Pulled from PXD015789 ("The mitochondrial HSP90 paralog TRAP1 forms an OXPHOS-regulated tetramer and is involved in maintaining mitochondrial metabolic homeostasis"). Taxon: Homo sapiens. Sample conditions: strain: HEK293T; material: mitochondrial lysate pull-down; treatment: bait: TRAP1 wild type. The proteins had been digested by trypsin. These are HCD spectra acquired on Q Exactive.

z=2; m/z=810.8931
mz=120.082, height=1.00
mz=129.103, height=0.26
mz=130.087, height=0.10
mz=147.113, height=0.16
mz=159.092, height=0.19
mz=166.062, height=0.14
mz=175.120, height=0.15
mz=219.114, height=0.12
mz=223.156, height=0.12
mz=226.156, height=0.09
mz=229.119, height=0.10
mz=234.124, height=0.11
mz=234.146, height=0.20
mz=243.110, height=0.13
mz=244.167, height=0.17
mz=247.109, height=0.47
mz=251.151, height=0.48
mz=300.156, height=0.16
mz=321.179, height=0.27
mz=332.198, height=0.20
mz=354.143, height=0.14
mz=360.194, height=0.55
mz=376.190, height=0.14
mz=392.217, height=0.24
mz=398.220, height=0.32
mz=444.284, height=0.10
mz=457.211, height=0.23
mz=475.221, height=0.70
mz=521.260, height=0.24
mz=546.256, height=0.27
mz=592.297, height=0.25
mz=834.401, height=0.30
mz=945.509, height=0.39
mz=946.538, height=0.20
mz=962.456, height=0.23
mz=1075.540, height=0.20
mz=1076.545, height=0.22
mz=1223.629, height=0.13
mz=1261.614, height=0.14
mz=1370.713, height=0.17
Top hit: [+27.9949]-AFLDALQNQAEASSK [90%]
Modified residues: formylation on the N-terminus
Formula: C69H109N19O26
Share of listed intensity explained: 70%
Taxon: Homo sapiens
Measured neutral mass: 1619.772 Da
Residues the ladder does not order: A1-F2, N8-Q9
Annotated peaks:
imm(F) 120.082
y1-H2O 129.103
y1-NH3 130.087
y1 147.113
a2 219.114
internal LD 229.119
y2 234.146
internal QN 243.110
b2 247.109
internal LDA 300.156
y3 321.179
a3 332.198
b3 360.194
internal FLD 376.190
y4 392.217
b4-H2O 457.211
b4 475.221
y5 521.260
b5 546.256
y6 592.297
y8 834.401
y9 962.456
y10 1075.540
y10 isotope 1076.545
y12 1261.614